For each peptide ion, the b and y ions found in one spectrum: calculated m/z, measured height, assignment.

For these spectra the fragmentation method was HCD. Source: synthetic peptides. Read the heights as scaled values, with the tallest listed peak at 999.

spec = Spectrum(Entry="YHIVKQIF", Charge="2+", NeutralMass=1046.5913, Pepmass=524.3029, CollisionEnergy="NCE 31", mz_array=[166.09,279.17,301.13,385.22,414.21,441.76,442.77,513.28,535.32,634.39,641.38,747.48,769.44], intensity_array=[360,140,999,110,330,90,310,190,130,120,140,130,220], ion=["y_1","y_2","b_2","b_6²⁺","b_3","b_7²⁺","y_7²⁺","b_4","y_4","y_5","b_5","y_6","b_6"])

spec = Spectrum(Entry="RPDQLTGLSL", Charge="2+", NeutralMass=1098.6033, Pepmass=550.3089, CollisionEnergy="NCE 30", mz_array=[132.10,219.13,254.16,332.22,356.19,369.19,384.70,441.25,484.76,490.29,497.25,610.33,711.38,768.40,881.48,968.52], intensity_array=[240,779,40,20,30,80,70,120,180,10,70,150,210,709,999,260], ion=["y_1","y_2","b_2","y_3","b_6²⁺","b_3","b_7²⁺","b_8²⁺","b_9²⁺","y_5","b_4","b_5","b_6","b_7","b_8","b_9"])

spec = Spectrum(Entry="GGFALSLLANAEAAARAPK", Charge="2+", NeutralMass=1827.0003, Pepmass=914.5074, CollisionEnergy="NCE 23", mz_array=[244.17,315.20,333.16,446.24,471.30,542.34,646.36,684.42,759.44,813.46,884.49,998.54,1069.57,1144.60,1182.66,1382.78,1584.85], intensity_array=[589,160,180,140,230,250,170,400,160,210,160,839,999,180,689,200,190], ion=["y_2","y_3","b_4","b_5","y_4","y_5","b_7","y_7","b_8","y_8","y_9","y_10","y_11","b_12","y_12","y_14","b_17"])

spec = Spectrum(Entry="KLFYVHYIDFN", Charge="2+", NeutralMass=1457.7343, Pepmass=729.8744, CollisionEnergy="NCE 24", mz_array=[133.06,242.19,280.13,389.25,394.73,395.16,476.26,508.24,532.80,552.32,590.31,651.39,663.85,671.30,788.45,808.36,907.43,951.51,1064.59,1070.49,1179.62,1217.56], intensity_array=[240,170,370,110,60,200,190,100,200,90,999,280,929,130,250,270,80,160,240,80,150,110], ion=["y_1","b_2","y_2","b_3","b_6²⁺","y_3","b_7²⁺","y_4","b_8²⁺","b_4","b_9²⁺","b_5","b_10²⁺","y_5","b_6","y_6","y_7","b_7","b_8","y_8","b_9","y_9"])

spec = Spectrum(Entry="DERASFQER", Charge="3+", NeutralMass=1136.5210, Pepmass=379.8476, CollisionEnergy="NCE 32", mz_array=[175.12,201.09,304.16,401.18,432.22,447.23,472.22,511.75,559.25,579.29,666.32,706.32], intensity_array=[989,50,599,310,999,140,180,90,629,280,50,70], ion=["y_1","b_3²⁺","y_2","b_3","y_3","y_7²⁺","b_4","y_8²⁺","b_5","y_4","y_5","b_6"])

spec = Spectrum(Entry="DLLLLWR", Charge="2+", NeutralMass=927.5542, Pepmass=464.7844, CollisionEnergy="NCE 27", mz_array=[175.12,229.12,342.20,350.73,361.20,455.29,474.28,587.37,700.45], intensity_array=[70,679,310,50,190,60,619,999,979], ion=["y_1","b_2","b_3","y_5²⁺","y_2","b_4","y_3","y_4","y_5"])

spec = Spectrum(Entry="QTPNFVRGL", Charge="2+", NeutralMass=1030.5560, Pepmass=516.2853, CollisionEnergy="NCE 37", mz_array=[132.10,189.12,230.11,345.22,401.73,444.29,591.36,705.40,802.46,903.50], intensity_array=[10,10,70,120,90,160,260,420,999,20], ion=["y_1","y_2","b_2","y_3","y_7²⁺","y_4","y_5","y_6","y_7","y_8"])

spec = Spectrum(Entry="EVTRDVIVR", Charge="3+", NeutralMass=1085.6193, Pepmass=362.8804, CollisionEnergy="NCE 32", mz_array=[175.12,229.12,274.19,379.24,387.27,429.76,479.30,486.34,601.37], intensity_array=[917,12,787,188,999,635,141,141,153], ion=["y_1","b_2","y_2","y_6²⁺","y_3","y_7²⁺","y_8²⁺","y_4","y_5"])

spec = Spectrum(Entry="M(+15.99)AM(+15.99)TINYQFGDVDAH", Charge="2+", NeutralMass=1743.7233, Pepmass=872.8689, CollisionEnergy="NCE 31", mz_array=[156.08,219.08,227.11,342.14,366.12,441.21,467.16,556.24,580.25,613.26,694.29,760.33,857.35,888.38,1051.45,1165.49,1278.57,1379.62], intensity_array=[999,490,460,480,569,330,350,140,90,649,80,689,50,180,400,789,250,220], ion=["y_1","b_2","y_2","y_3","b_3","y_4","b_4","y_5","b_5","y_6","b_6","y_7","b_7","y_8","y_9","y_10","y_11","y_12"])

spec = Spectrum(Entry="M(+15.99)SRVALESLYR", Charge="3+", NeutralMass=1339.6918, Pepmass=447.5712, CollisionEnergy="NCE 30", mz_array=[175.12,226.14,281.14,337.69,338.18,391.18,451.27,490.24,538.30,561.28,597.34,667.34,674.37,780.43,803.41,890.44], intensity_array=[310,20,120,20,460,50,260,130,999,779,120,649,420,160,70,20], ion=["y_1","y_3²⁺","b_5²⁺","b_6²⁺","y_2","b_3","y_3","b_4","y_4","b_5","y_10²⁺","y_5","b_6","y_6","b_7","b_8"])

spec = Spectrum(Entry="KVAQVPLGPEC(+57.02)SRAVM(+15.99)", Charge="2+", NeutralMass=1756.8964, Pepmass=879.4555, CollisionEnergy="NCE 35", mz_array=[166.05,228.17,265.12,299.21,427.27,483.21,511.72,526.33,568.27,579.29,616.79,666.33,736.47,739.32,747.40,793.49,796.93,965.42,1022.44,1135.52,1232.58,1331.64,1530.74], intensity_array=[70,113,28,98,127,28,42,492,14,28,183,42,56,42,28,28,28,113,211,56,999,70,28], ion=["y_1","b_2","y_2","b_3","b_4","y_8²⁺","y_9²⁺","b_5","y_10²⁺","y_5","y_11²⁺","y_12²⁺","b_7","y_6","b_14²⁺","b_8","b_15²⁺","y_8","y_9","y_10","y_11","y_12","y_14"])

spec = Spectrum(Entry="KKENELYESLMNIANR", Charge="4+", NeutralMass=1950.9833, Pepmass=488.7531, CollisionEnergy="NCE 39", mz_array=[129.10,175.12,257.20,289.16,315.17,360.20,371.71,453.24,473.28,500.28,517.76,561.28,587.33,617.82,629.33,718.37,742.41,905.47,1034.52,1121.55,1234.63], intensity_array=[240,539,40,210,20,999,20,50,340,20,40,90,579,20,80,150,130,50,20,70,20], ion=["b_2²⁺","y_1","b_2","y_2","b_5²⁺","y_3","b_6²⁺","b_7²⁺","y_4","b_4","b_8²⁺","b_9²⁺","y_5","b_10²⁺","b_5","y_6","b_6","b_7","b_8","b_9","b_10"])

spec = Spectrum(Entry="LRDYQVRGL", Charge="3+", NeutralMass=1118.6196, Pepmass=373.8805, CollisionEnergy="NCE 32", mz_array=[132.10,189.12,193.11,270.19,274.64,345.22,385.22,444.29,466.26,503.78,548.28,572.35,676.34], intensity_array=[320,50,60,140,10,380,859,999,20,90,250,170,80], ion=["y_1","y_2","b_3²⁺","b_2","b_4²⁺","y_3","b_3","y_4","b_7²⁺","y_8²⁺","b_4","y_5","b_5"])

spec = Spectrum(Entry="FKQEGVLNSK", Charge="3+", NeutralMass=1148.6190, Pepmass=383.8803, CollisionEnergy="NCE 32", mz_array=[147.11,231.14,234.14,276.17,280.67,295.65,348.19,404.23,461.27,501.78,533.27,560.34,590.29,617.36,689.36,746.40,874.46], intensity_array=[320,50,929,180,20,80,789,140,999,60,20,110,130,100,50,40,20], ion=["y_1","y_4²⁺","y_2","b_2","y_5²⁺","b_5²⁺","y_3","b_3","y_4","y_9²⁺","b_4","y_5","b_5","y_6","b_6","y_7","y_8"])